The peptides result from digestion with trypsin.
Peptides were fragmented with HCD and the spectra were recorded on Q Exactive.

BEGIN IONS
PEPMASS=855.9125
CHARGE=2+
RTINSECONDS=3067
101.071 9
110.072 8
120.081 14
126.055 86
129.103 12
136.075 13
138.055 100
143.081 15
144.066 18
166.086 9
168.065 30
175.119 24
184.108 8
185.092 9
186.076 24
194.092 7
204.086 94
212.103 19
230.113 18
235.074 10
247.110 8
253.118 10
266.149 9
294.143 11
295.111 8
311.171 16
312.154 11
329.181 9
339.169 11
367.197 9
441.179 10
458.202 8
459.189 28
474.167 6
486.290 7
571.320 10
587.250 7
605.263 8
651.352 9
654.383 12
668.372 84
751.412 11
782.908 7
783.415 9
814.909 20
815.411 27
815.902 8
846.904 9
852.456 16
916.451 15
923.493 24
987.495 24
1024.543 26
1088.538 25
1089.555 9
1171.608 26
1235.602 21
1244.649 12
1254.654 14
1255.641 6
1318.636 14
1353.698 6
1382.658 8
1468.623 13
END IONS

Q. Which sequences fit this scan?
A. QTVM[Oxidation]FTATM[Oxidation]PPAVER (99%)

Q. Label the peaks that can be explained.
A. 668.372: y6 | 459.189: b4-NH3 | 815.411: y7 | 1024.543: y10-CH4SO | 1171.608: y11-CH4SO | 1088.538: y10 | 175.119: y1 | 987.495: y9 | 923.493: y9-CH4SO | 1235.602: y11 | 212.103: b2-H2O | 230.113: b2 | 311.171: b3-H2O | 852.456: y8-CH4SO | 916.451: y8 | 120.081: immonium F | 312.154: b3-NH3 | 751.412: y7-CH4SO | 571.320: y5 | 266.149: internal PPA | 101.071: a1 | 329.181: b3 | 651.352: y6-NH3 | 846.904: prec-H2O²⁺ | 458.202: b4-H2O | 1382.658: y12

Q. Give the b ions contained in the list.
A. b2 and b3.

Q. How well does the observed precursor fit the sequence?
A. The calculated m/z comes out at 855.9131, for an error of -0.7 ppm.

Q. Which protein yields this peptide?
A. Probable ATP-dependent RNA helicase DDX23 (Dmel\CG10333, Q9VJ74), residues 603 to 617; the same sequence is also encoded elsewhere (other genes: 1).